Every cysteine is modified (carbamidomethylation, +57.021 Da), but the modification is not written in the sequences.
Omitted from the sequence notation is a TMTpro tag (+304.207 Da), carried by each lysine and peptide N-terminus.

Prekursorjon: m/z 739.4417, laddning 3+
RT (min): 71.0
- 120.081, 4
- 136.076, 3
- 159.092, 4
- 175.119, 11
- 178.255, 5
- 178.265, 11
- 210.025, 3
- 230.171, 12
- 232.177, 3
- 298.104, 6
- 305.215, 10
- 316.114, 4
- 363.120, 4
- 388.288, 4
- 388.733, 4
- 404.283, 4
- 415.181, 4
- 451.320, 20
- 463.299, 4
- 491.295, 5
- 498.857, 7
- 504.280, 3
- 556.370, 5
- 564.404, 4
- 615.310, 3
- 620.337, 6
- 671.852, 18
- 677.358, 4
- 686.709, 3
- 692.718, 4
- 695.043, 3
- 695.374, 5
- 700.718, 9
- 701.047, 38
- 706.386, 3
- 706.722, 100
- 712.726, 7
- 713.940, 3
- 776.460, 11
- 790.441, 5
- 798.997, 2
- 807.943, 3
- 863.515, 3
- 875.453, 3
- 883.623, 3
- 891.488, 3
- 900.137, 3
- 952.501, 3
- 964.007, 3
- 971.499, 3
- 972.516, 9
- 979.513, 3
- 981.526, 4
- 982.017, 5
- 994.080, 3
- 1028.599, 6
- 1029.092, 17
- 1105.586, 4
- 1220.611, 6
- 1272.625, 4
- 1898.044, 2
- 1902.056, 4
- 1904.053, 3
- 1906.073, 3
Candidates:
  WEGLTVDDIKK (0.99)
Molecular formula: C83[13C]21H169N17[15N]6O28
Calculated monoisotopic mass: 2215.3034 Da
Matched intensity: 20%
Cleavages seen: 9 of 10
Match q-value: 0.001
Source protein: Succinyl-CoA:3-ketoacid coenzyme A transferase 1, mitochondrial (Oxct1, Q9D0K2)
Location: 490-500
Taxon: Mus musculus
Interpreted peaks: W immonium (159.092) | tag ion (305.215) | y1 (451.320) | a1 (463.299) | b1 (491.295) | y3++ (498.857) | y4++ (556.370) | b2 (620.337) | b3 (677.358) | y7++ (713.940) | b4 (790.441) | y9++ (798.997) | y10++ (863.515) | y2 (883.623) | b5 (891.488) | b7 (1105.586) | b8 (1220.611)

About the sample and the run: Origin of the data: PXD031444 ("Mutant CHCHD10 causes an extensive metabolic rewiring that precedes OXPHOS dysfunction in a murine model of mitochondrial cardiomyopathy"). Sample source (organism): Mus musculus. Sample details: material: heart. Enzyme used for proteolysis: trypsin. Fragmentation: HCD; instrument: Orbitrap Fusion Lumos.